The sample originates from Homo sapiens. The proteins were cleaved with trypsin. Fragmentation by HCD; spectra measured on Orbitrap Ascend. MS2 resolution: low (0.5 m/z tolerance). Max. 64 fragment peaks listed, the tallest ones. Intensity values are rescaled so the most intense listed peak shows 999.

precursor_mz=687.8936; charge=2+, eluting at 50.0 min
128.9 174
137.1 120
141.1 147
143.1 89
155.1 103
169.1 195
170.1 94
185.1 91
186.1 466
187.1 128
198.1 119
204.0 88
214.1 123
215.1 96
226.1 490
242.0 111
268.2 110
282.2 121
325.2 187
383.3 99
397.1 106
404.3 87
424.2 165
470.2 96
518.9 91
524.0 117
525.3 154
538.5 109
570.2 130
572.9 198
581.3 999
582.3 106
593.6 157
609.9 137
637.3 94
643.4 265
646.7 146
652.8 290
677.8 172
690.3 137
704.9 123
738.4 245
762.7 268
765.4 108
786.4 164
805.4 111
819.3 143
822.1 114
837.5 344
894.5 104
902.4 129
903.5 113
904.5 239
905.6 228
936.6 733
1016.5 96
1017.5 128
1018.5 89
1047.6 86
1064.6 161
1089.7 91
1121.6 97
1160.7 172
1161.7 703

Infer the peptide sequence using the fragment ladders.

A neutral mass of 1373.773 Da follows from the precursor at m/z 687.8936 with charge 2+.

y series, read from the C-terminus, starting from water plus a proton (19.018):
y 155.1: +136.1 = a gap of unknown composition
y 268.2: +113.1 = L/I
y 397.1: +128.9 = E
y 525.3: +128.2 = K/Q
y 738.4: +213.1 = possibly G + R, or N + V (order not shown)
y 837.5: +99.1 = V
y 936.6: +99.1 = V
y 1064.6: +128.0 = K/Q
y 1161.7: +97.1 = P
Final y -> MH+: 213.1 = possibly G + R, or N + V (order not shown)

Series: b; read from: N-terminus; start: a proton (1.007):
b2 214.1: +213.1 = possibly G + R, or N + V (order not shown)
b 538.5: +324.4 = a gap of unknown composition
b 637.3: +98.8 = V

These steps get as far as <gap 213.1>P(K/Q)VV<gap 213.1>(K/Q)EL<gap 136.1>, leaving the gaps open. Read L as L or I.

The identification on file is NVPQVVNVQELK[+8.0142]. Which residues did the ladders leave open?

213.1: NV, 213.111 by calculation
213.1: NV, 213.111 by calculation
136.1: K[+8.0142], 136.109 by calculation
The whole peptide comes to 1373.776 Da, against 1373.773 measured.

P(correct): 0.99
Peaks accounted for: {"155.1": "y1", "268.2": "y2", "397.1": "y3", "525.3": "y4", "738.4": "y6", "837.5": "y7", "936.6": "y8", "1064.6": "y9", "1161.7": "y10", "581.3": "y10 2+", "214.1": "b2", "538.5": "b5", "637.3": "b6", "137.1": "y1-H2O", "1089.7": "b10-H2O", "186.1": "a2"}